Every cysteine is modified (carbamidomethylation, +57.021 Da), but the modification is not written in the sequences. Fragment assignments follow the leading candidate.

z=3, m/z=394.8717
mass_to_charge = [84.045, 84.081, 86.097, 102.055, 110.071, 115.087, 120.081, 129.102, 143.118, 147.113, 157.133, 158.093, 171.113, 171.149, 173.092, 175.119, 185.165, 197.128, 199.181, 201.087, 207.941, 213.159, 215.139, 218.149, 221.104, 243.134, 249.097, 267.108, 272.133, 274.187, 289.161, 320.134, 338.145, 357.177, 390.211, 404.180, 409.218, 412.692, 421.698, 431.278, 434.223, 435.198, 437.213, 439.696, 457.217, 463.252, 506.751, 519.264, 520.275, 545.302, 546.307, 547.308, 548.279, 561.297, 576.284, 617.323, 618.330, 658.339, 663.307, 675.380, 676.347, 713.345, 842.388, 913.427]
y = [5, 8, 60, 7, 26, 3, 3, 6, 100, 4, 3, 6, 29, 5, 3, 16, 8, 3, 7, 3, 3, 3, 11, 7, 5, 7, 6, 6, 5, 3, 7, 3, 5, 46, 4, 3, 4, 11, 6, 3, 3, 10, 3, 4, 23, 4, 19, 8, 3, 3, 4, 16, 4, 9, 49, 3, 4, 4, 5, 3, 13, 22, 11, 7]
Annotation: 84.05 (Imm-E-18), 102.06 (Imm-E), 110.07 (Imm-H), 143.12 (a2), 158.09 (y1-17), 171.11 (b2), 173.09 (int(AE-28)), 175.12 (y1), 201.09 (int(AE)), 249.10 (int(EH-18)), 267.11 (int(EH)), 320.13 (int(AEH-18)), 338.15 (int(AEH)), 357.18 (y6^2+), 412.69 (y7-18^2+), 421.70 (y7^2+), 437.21 (int(VAEH)), 457.22 (y8^2+), 506.75 (y9^2+), 519.26 (y4), 576.28 (y5), 713.35 (y6), 842.39 (y7), 913.43 (y8)
Peptide: AVVAEHGGTWR - very high
Modified residues: none; Error: -0.7 ppm; Intensity explained: 61%; Backbone bonds with an ion: 7 of 10; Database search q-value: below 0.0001; Protein: HAD family hydrolase (RAM_47595, A0A9R0UG05); Protein positions: 25-35; Species: Amycolatopsis mediterranei

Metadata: Organism(s): Amycolatopsis mediterranei S699. Sample details: material: cells. Digested with trypsin. Analysis was carried out on Q Exactive.